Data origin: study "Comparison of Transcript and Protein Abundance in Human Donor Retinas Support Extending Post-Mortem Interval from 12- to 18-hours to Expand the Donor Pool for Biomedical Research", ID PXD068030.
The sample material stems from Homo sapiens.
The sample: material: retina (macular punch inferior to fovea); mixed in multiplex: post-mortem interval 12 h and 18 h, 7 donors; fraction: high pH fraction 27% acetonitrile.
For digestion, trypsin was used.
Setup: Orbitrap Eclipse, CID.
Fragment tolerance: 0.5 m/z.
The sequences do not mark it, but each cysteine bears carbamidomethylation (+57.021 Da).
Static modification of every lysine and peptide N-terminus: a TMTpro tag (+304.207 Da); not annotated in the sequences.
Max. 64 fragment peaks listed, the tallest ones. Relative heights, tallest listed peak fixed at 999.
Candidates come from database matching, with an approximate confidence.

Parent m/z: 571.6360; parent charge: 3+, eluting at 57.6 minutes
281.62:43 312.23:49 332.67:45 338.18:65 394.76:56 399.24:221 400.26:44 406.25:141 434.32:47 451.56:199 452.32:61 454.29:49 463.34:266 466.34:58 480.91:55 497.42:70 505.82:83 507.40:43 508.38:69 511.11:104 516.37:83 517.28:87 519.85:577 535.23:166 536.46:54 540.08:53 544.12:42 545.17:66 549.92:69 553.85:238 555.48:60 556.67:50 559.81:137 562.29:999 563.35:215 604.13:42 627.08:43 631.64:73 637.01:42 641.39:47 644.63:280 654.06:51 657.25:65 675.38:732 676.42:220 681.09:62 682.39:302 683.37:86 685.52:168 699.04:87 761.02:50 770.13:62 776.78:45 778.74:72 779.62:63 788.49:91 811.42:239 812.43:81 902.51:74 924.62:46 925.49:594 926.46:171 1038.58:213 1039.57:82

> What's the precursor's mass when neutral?
1711.886 Da [(m/z − 1.00728) × 3].

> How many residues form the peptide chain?
It has 11 residues.

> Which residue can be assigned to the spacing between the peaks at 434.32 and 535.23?
Here the gap is 100.91, a match for threonine (T) with its residue mass of 101.05.

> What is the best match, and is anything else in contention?
ETFENLIYSHR (very strong)

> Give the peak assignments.
y2 312.23 | y3 399.24 | y4 562.29 | y4²⁺ 281.62 | y5 675.38 | y5²⁺ 338.18 | y6 788.49 | y6²⁺ 394.76 | y7 902.51 | y8²⁺ 516.37 | b1 434.32 | b2 535.23 | b3 682.39 | b4 811.42 | b5 925.49 | b5²⁺ 463.34 | b6 1038.58 | b6²⁺ 519.85 | b10²⁺ 770.13 | b2-H2O 517.28 | b5-H2O²⁺ 454.29 | a1 406.25 | y3 13C 400.26 | y4 13C 563.35 | y5 13C 676.42 | b3 13C 683.37 | b4 13C 812.43 | b5 13C 926.46 | b6 13C 1039.57